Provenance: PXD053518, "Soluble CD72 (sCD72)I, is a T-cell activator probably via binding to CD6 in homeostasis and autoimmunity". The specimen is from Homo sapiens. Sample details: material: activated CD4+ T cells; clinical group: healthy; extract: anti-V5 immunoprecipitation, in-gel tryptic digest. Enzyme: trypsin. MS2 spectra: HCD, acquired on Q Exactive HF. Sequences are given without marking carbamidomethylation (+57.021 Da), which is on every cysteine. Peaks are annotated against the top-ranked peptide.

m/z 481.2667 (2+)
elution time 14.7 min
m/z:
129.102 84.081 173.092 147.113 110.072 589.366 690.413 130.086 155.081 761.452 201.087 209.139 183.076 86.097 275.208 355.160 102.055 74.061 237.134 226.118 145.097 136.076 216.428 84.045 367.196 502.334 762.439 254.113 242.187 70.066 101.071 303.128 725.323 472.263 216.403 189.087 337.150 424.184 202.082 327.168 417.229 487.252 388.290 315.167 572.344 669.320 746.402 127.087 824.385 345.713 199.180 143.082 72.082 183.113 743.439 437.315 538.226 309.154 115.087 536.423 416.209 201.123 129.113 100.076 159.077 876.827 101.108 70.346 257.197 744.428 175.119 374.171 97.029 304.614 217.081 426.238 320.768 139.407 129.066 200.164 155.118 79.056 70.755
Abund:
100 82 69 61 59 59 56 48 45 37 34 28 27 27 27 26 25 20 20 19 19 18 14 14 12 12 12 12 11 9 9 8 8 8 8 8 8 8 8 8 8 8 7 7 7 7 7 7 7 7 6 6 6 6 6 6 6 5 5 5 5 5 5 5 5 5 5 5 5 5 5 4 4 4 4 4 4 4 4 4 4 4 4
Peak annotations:
ion	m/z
y1	147.113
y2	275.208
y3	388.290
y4	502.334
y5	589.366
y6	690.413
y6^2	345.713
y7	761.452
b2	201.087
y1-H2O	129.102
y1-NH3	130.086
y2-H2O	257.197
y5-NH3	572.344
y7-H2O	743.439
y7-NH3	744.428
b2-H2O	183.076
b3-H2O	254.113
b4-H2O	355.160
b7-H2O	669.320
a1	102.055
a2	173.092
parent-H2O^2	472.263
int AA-CO	115.087
int AA	143.082
int TS	189.087
int SN	202.082
int LK	242.187
int TSN	303.128
int SNL	315.167
immonium T	74.061
immonium E-H2O	84.045
immonium K-NH3	84.081
immonium L/I	86.097
immonium K	101.108
Top candidate: EAATSNLKK
ID confidence: 99%
Elemental formula: C40H72N12O15
Theoretical neutral mass: 960.5240 Da
Matched intensity: 64%
Bond coverage: 7 of 8
Protein's organism: Homo sapiens
Precursor neutral mass: 960.519 Da